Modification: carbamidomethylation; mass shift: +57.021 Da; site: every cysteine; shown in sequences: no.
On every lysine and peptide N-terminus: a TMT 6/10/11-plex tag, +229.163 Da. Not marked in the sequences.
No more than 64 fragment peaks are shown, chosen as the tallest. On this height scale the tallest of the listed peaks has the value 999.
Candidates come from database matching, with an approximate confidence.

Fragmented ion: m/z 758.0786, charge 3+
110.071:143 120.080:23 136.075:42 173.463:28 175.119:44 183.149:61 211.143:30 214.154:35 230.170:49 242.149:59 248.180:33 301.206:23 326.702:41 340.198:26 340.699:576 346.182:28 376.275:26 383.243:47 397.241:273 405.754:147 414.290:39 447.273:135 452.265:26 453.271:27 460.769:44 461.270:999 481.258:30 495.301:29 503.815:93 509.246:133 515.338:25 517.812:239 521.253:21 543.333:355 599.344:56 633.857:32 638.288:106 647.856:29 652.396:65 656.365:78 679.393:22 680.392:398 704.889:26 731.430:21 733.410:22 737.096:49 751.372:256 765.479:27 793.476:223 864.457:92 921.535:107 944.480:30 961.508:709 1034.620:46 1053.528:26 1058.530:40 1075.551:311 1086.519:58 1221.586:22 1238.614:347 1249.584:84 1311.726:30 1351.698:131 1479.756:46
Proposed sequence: ALEHLQIYNPILEYGNR (0.99)
Mods: only the fixed ones; Mass error: -3.3 ppm; Cleavages seen: 15 of 16; Measured neutral mass: 2271.214 Da
What each peak is: y1 at 175.119; y3 at 346.182; y4 at 509.246; y5 at 638.288; y6 at 751.372; y7 at 864.457; y8 at 961.508; y8++ at 481.258; y9 at 1075.551; y10 at 1238.614; y11 at 1351.698; y12 at 1479.756; b1 at 301.206; b2 at 414.290; b3 at 543.333; b4 at 680.392; b4++ at 340.699; b5 at 793.476; b5++ at 397.241; b6 at 921.535; b6++ at 461.270; b7 at 1034.620; b7++ at 517.812; b8++ at 599.344; b9 at 1311.726; b9++ at 656.365; b10++ at 704.889; y8-NH3 at 944.480; y9-NH3 at 1058.530; y10-NH3 at 1221.586; b6-H2O++ at 452.265; b9-NH3++ at 647.856; a3 at 515.338; a4 at 652.396; a5 at 765.479; int. PI-CO at 183.149; int. PI at 211.143; int. LQ-CO at 214.154; int. LQ at 242.149; int. PILE at 453.271; immonium H at 110.071; immonium Y at 136.075; whole tag at 230.170

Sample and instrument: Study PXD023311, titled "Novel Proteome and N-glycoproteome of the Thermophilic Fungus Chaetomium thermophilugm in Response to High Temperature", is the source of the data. The sample was taken from Thermochaetoides thermophila. Recorded for this sample: strain: CGMCC 3.17990; material: mycelium; medium: CCM medium; time: 3 days growth; temperature: 30, 50 and 55 °C mixed in one TMT set; fraction: 15. The proteins underwent trypsin digestion. Mass spectrometer: Q Exactive Plus. Fragmentation method: HCD.